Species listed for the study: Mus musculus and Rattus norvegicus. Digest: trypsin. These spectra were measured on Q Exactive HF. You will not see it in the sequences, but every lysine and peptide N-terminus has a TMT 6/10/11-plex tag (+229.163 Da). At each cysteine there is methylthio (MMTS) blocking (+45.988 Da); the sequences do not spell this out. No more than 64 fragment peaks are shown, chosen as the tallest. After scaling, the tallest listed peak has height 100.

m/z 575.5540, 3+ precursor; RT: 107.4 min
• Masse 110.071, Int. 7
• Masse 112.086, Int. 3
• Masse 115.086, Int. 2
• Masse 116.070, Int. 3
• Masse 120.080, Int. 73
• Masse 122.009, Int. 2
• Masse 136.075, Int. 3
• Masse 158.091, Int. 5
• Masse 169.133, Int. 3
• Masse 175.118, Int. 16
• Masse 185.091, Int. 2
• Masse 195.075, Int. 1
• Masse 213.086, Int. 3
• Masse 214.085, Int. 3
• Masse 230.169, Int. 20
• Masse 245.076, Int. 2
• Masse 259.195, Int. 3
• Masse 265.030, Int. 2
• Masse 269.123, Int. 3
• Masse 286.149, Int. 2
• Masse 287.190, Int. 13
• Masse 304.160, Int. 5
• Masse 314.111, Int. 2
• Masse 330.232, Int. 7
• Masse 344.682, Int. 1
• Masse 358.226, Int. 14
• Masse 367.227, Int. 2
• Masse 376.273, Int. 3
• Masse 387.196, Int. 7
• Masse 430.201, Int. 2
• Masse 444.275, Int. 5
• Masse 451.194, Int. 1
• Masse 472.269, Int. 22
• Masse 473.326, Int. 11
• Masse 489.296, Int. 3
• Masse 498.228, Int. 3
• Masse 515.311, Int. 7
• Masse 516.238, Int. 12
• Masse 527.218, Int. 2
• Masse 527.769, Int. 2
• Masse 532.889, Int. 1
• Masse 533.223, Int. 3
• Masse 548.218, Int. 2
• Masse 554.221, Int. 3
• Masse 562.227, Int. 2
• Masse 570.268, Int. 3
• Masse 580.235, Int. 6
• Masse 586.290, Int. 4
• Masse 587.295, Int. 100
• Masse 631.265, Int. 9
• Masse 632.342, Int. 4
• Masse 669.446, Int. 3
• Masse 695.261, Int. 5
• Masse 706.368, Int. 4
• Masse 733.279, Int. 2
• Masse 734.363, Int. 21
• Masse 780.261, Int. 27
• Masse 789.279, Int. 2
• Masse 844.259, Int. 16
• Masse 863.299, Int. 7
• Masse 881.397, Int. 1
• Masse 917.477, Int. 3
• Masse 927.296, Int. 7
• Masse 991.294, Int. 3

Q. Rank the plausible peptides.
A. GANDFM[+15.9949]CDEM[+15.9949]ER
Est. probability: 0.99
Lower-ranked matches: none in contention

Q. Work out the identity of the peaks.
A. {"imm(R-NH3)": 112.09, "imm(F)": 120.08, "y1-NH3+": 158.09, "y1+": 175.12, "intact tag": 230.17, "internal DE": 245.08, "a1+": 259.20, "internal CD": 265.03, "y2-H2O+": 286.15, "b1+": 287.19, "y2+": 304.16, "a2+": 330.23, "b2+": 358.23, "y3-CH4SO+": 387.20, "a3+": 444.28, "y3+": 451.19, "b3+": 472.27, "y4-CH4SO+": 516.24, "prec-CH4SO+++": 554.22, "y4-H2O+": 562.23, "b4-NH3+": 570.27, "y4+": 580.24, "b4+": 587.30, "y5-CH4SO+": 631.27, "y5+": 695.26, "a5+": 706.37, "b5+": 734.36, "y6-CH4SO+": 780.26, "y6+": 844.26, "b6+": 881.40, "y7-CH4SO+": 927.30, "y7+": 991.29}

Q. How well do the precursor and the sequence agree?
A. Calculated m/z 575.5577 implies an error of -6.4 ppm.

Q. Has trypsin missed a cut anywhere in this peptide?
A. Missed sites: 0.